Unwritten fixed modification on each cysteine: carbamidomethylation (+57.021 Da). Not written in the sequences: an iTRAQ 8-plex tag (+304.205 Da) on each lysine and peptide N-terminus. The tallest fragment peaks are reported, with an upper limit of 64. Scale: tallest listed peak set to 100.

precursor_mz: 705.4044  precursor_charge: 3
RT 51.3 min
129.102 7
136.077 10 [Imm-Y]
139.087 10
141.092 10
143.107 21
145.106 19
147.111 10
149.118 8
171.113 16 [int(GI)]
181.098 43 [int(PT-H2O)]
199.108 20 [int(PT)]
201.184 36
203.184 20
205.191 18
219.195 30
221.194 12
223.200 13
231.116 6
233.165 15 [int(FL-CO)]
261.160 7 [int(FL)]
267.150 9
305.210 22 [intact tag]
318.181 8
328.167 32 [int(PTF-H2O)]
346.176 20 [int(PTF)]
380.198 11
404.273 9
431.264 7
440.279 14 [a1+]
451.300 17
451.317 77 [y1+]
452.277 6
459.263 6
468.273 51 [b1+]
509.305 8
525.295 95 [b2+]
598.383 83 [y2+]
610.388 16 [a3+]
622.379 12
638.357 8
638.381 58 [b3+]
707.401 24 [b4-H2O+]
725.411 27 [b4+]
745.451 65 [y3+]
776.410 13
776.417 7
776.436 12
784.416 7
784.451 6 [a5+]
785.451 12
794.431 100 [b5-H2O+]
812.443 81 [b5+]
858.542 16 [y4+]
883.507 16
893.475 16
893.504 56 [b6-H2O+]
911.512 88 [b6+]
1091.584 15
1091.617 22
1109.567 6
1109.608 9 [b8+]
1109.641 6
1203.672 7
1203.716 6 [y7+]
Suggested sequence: YGISSVPTFLFFK (prob. 0.99)
Modifications: only the fixed ones; Calculated monoisotopic mass: 2113.2073 Da; Mass error: -7.5 ppm; Matched intensity: 70%; Bonds covered: 11 of 12; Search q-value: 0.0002; Source protein: Thioredoxin domain-containing protein (GLRX3, A0ABI7X5S0); Protein's organism: Felis catus; Precursor neutral mass: 2113.191 Da

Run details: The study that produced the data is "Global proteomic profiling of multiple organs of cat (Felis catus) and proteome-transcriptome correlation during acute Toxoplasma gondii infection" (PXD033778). The sample analysed here came from Felis catus. Recorded for this sample: time: 7 days post-infection. Enzymatic digestion was performed using trypsin. The spectra were recorded on TripleTOF 5600.